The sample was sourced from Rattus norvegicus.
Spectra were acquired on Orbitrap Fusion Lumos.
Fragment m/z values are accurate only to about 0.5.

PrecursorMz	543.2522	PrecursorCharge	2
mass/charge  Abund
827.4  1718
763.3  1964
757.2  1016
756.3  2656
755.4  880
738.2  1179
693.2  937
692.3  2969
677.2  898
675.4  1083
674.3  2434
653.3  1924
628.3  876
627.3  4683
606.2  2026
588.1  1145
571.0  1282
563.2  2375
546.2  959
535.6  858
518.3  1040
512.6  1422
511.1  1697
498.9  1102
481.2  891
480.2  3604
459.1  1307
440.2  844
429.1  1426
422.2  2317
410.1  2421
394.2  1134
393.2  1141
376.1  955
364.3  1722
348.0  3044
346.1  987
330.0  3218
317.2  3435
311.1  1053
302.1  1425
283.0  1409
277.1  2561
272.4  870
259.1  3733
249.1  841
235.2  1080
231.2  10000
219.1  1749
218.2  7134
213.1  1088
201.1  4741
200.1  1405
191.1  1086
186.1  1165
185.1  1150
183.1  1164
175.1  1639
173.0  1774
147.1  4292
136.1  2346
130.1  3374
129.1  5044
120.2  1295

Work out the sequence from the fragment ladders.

With m/z 543.2522 and charge 2+, the precursor has a neutral mass of 1084.490 Da.

y series, reading in from the C-terminus, initial value water plus a proton (19.018):
y1 147.1: +128.1 = K/Q
y2 218.2: +71.1 = A
y3 317.2: +99.0 = V
y4 480.2: +163.0 = Y
y5 627.3: +147.1 = tentatively F, or M(+15.99)
y6 756.3: +129.0 = E
y7 827.4: +71.1 = A
What is left from the last y ion to MH+: 258.1 = tentatively E + E

For the b series, read from the N-terminus and start from a proton (1.007):
b2 259.1: +258.1 = tentatively E + E
b3 330.0: +70.9 = A
b4 459.1: +129.1 = E
b5 606.2: +147.1 = tentatively F, or M(+15.99)

These steps get as far as <258.1>AE<147.1>YVA(K/Q), leaving the gaps open.

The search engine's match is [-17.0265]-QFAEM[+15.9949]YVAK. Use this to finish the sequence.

Gap 258.1 -> [-17.0265]-QF (258.100)
Gap 147.1 -> M[+15.9949] (147.035)
Peptide mass: 1084.490 Da (calculated).

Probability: 0.99
Peak assignments:
ion	m/z
immonium F	120.2
y1-H2O	129.1
immonium Y	136.1
y1	147.1
y2-H2O	200.1
y2-NH3	201.1
y2	218.2
a2	231.2
b2	259.1
a3	302.1
y3	317.2
b3	330.0
b4	459.1
y4	480.2
y4 13C	481.2
b5	606.2
y5	627.3
y5 13C	628.3
y6	756.3
y6 13C	757.2
y7	827.4